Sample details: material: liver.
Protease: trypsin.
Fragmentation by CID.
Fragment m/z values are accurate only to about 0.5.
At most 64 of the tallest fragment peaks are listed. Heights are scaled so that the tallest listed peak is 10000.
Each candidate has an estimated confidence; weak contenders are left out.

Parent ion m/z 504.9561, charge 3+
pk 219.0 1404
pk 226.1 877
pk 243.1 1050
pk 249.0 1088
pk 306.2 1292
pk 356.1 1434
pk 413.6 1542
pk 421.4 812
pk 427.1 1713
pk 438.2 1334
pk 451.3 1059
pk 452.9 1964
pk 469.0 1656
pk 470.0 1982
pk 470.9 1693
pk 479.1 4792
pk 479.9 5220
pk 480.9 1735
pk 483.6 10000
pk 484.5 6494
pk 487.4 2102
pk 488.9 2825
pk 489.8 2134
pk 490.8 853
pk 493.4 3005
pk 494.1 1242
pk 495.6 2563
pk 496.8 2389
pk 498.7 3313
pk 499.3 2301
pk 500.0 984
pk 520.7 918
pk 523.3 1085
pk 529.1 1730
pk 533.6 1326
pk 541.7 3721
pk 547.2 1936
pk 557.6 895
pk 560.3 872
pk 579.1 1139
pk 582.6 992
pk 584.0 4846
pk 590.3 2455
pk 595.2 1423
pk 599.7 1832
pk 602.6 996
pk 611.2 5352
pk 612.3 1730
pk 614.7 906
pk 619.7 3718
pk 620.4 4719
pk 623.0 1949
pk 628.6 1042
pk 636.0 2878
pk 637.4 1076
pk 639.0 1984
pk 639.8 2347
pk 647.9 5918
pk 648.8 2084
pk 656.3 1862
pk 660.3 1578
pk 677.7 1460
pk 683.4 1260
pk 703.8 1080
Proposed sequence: FAQTVIGK[Carbamidomethyl]PIEPR
ID confidence: medium, 70%
Other candidates: none close
Labelled peaks:
219.0 → b2
483.6 → y8++
533.6 → y9++
547.2 → b5
584.0 → y10++
611.2 → y5
612.3 → y5 M+1
647.9 → y11++
660.3 → b6
683.4 → y12++